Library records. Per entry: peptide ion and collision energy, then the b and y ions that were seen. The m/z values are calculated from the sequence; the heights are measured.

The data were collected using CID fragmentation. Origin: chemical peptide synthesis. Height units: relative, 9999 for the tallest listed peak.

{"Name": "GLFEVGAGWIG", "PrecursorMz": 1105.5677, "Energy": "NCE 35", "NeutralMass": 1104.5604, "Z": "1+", "peaks": [[503.2613,200,"y5"],[546.2922,200,"b5"],[560.2827,600,"y6"],[659.3511,700,"y7"],[674.3508,800,"b7"],[731.3723,900,"b8"],[788.3937,200,"y8"],[917.4516,6801,"b9"],[935.4622,300,"y9"],[1030.5356,9999,"b10"]]}

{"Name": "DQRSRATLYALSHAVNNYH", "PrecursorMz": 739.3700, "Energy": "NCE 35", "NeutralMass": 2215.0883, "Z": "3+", "peaks": [[319.1401,200,"y2"],[359.1694,100,"y6++"],[464.7516,100,"b8++"],[547.2260,400,"y4"],[581.8018,200,"b10++"],[638.3439,500,"b11++"],[646.2944,400,"y5"],[681.8599,1500,"b12++"],[701.3491,9999,"y12++"],[714.3641,200,"b6"],[717.3315,1000,"y6"],[750.3893,200,"b13++"],[785.9079,700,"b14++"],[787.3915,100,"y14++"],[835.4421,1200,"b15++"],[854.3904,200,"y7"],[892.4636,1000,"b16++"],[941.4224,600,"y8"],[949.4850,1400,"b17++"],[987.0087,100,"y17++"],[1031.0167,4699,"b18++"],[1051.0380,200,"y18++"]]}

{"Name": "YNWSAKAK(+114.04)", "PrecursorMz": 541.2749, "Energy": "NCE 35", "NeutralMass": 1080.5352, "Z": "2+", "peaks": [[261.1557,2300,"y1"],[266.1661,100,"y4++"],[278.1135,5400,"b2"],[332.1928,1300,"y2"],[402.7218,1400,"y6++"],[411.2007,200,"b7++"],[460.2878,3100,"y3"],[464.1928,2700,"b3"],[531.3250,3501,"y4"],[551.2249,300,"b4"],[618.3569,8598,"y5"],[622.2620,800,"b5"],[750.3569,500,"b6"],[804.4363,9999,"y6"],[821.3940,1300,"b7"],[918.4792,200,"y7"]]}

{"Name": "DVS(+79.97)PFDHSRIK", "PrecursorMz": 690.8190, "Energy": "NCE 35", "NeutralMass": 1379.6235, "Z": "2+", "peaks": [[215.1026,100,"b2"],[260.1969,100,"y2"],[382.1010,800,"b3"],[416.2980,100,"y3"],[451.7458,100,"y7++"],[500.2722,4299,"y8++"],[503.3300,300,"y4"],[561.2242,100,"b9++"],[583.7714,3798,"y9++"],[617.7662,500,"b10++"],[626.2222,500,"b5"],[633.3055,9999,"y10++"],[640.3889,3701,"y5"],[741.2491,1000,"b6"],[755.4158,500,"y6"],[878.3080,100,"b7"],[965.3400,100,"b8"],[999.5370,1000,"y8"],[1121.4412,200,"b9"],[1166.5354,200,"y9"],[1234.5253,200,"b10"]]}

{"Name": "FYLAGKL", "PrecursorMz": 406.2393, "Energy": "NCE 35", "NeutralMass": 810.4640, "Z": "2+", "peaks": [[132.1019,300,"y1"],[311.1390,5698,"b2"],[317.2183,1200,"y3"],[332.7050,300,"y6++"],[340.6920,300,"b6++"],[388.2554,5800,"y4"],[424.2231,1300,"b3"],[495.2602,600,"b4"],[501.3395,9999,"y5"],[552.2817,200,"b5"],[664.4028,400,"y6"],[680.3766,600,"b6"]]}

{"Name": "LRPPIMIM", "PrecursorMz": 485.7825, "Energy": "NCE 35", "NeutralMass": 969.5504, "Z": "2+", "peaks": [[150.0583,1200,"y1"],[263.1424,1999,"y2"],[270.1924,1999,"b2"],[354.7149,1700,"b6++"],[367.2452,200,"b3"],[394.1829,1100,"y3"],[411.2569,9999,"b7++"],[429.2404,800,"y7++"],[464.2980,1700,"b4"],[577.3820,1000,"b5"],[701.3724,3100,"y6"],[708.4225,5600,"b6"],[821.5066,4199,"b7"]]}

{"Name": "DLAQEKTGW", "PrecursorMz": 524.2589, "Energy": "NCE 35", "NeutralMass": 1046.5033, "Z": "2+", "peaks": [[205.0972,6430,"y1"],[229.1183,8212,"b2"],[246.1343,357,"y4++"],[262.1186,2142,"y2"],[300.1554,3928,"b3"],[343.1794,357,"b6++"],[363.1663,1428,"y3"],[374.6848,1428,"y6++"],[393.7032,714,"b7++"],[410.2034,8212,"y7++"],[422.2140,2142,"b8++"],[428.2140,2856,"b4"],[466.7455,2856,"y8++"],[491.2613,5000,"y4"],[557.2566,2500,"b5"],[620.3038,8930,"y5"],[685.3515,1428,"b6"],[748.3624,7499,"y6"],[786.3992,2856,"b7"],[819.3995,9999,"y7"],[843.4207,6786,"b8"]]}

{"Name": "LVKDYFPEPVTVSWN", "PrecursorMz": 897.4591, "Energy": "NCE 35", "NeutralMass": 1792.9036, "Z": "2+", "peaks": [[319.1401,400,"y2"],[406.1721,1100,"y3"],[456.2816,800,"b4"],[505.2405,400,"y4"],[606.2882,2099,"y5"],[619.3450,1800,"b5"],[645.3425,500,"b11++"],[694.8766,200,"b12++"],[705.3566,200,"y6"],[738.3926,400,"b13++"],[766.4134,9799,"b6"],[791.3828,800,"y13++"],[802.4094,5000,"y7"],[831.4323,1700,"b14++"],[840.9171,800,"y14++"],[863.4662,400,"b7"],[931.4520,300,"y8"],[992.5088,5200,"b8"],[1028.5048,9999,"y9"],[1089.5615,100,"b9"],[1175.5731,2700,"y10"],[1188.6299,4499,"b10"],[1289.6776,900,"b11"],[1338.6365,300,"y11"],[1388.7460,4099,"b12"],[1453.6635,600,"y12"],[1475.7781,900,"b13"],[1581.7584,200,"y13"]]}

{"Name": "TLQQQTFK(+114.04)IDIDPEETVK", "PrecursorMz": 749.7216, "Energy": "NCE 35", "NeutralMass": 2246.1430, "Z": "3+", "peaks": [[215.1390,200,"b2"],[238.6394,200,"y4++"],[246.1812,100,"y2"],[343.1976,600,"b3"],[347.2289,200,"y3"],[351.6871,600,"y6++"],[409.2005,200,"y7++"],[471.2562,1300,"b4"],[476.2715,300,"y4"],[523.2560,300,"y9++"],[545.2880,1600,"b8++"],[579.7981,1400,"y10++"],[599.3148,1300,"b5"],[601.8300,1000,"b9++"],[605.3141,500,"y5"],[659.3435,2600,"b10++"],[700.3624,3401,"b6"],[700.8670,2800,"y11++"],[702.3668,9999,"y6"],[715.8856,3300,"b11++"],[773.3990,2300,"b12++"],[774.4012,2900,"y12++"],[817.3938,7499,"y7"],[821.9254,200,"b13++"],[824.9250,1200,"y13++"],[847.4308,1700,"b7"],[886.4467,200,"b14++"],[888.9543,900,"y14++"],[930.4778,4499,"y8"],[950.9680,200,"b15++"],[952.9836,3300,"y15++"],[1001.4918,200,"b16++"],[1017.0129,6098,"y16++"],[1045.5048,6298,"y9"],[1051.0260,300,"b17++"],[1089.5687,1100,"b8"],[1158.5889,2199,"y10"],[1202.6528,300,"b9"],[1317.6797,200,"b10"],[1545.7908,100,"b12"]]}

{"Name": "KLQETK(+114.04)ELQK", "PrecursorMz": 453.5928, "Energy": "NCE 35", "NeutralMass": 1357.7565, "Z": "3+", "peaks": [[147.1128,2900,"y1"],[185.6261,300,"b3++"],[194.6314,700,"y3++"],[242.1863,2700,"b2"],[250.1474,1200,"b4++"],[259.1526,1000,"y4++"],[275.1714,1700,"y2"],[300.6712,1100,"b5++"],[370.2449,3501,"b3"],[380.2216,2700,"y5++"],[388.2554,4099,"y3"],[421.7402,4299,"b6++"],[430.7455,9301,"y6++"],[486.2614,6899,"b7++"],[495.2667,2400,"y7++"],[499.2875,3000,"b4"],[517.2980,9999,"y4"],[542.8035,5600,"b8++"],[559.2960,3601,"y8++"],[600.3351,4199,"b5"],[606.8328,6601,"b9++"],[615.8381,7099,"y9++"],[759.4359,1400,"y5"],[842.4730,700,"b6"],[860.4836,200,"y6"],[971.5156,600,"b7"],[989.5262,400,"y7"],[1084.5997,500,"b8"]]}

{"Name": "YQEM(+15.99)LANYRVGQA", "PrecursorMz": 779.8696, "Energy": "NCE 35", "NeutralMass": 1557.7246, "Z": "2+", "peaks": [[275.1350,500,"y3"],[292.1292,900,"b2"],[374.2034,1100,"y4"],[404.2090,200,"y7++"],[421.1718,700,"b3"],[439.7276,100,"y8++"],[496.2696,300,"y9++"],[530.3045,4799,"y5"],[568.2072,700,"b4"],[569.7873,200,"y10++"],[593.2715,700,"b9++"],[634.3086,1800,"y11++"],[642.8057,400,"b10++"],[671.3165,700,"b11++"],[681.2913,1800,"b5"],[693.3679,3899,"y6"],[698.3379,500,"y12++"],[735.3457,9999,"b12++"],[752.3284,2400,"b6"],[807.4108,4199,"y7"],[866.3713,900,"b7"],[878.4479,3701,"y8"],[991.5320,1899,"y9"],[1029.4346,1700,"b8"],[1138.5674,1800,"y10"],[1185.5358,2600,"b9"],[1267.6100,2500,"y11"],[1284.6041,2099,"b10"],[1341.6256,700,"b11"]]}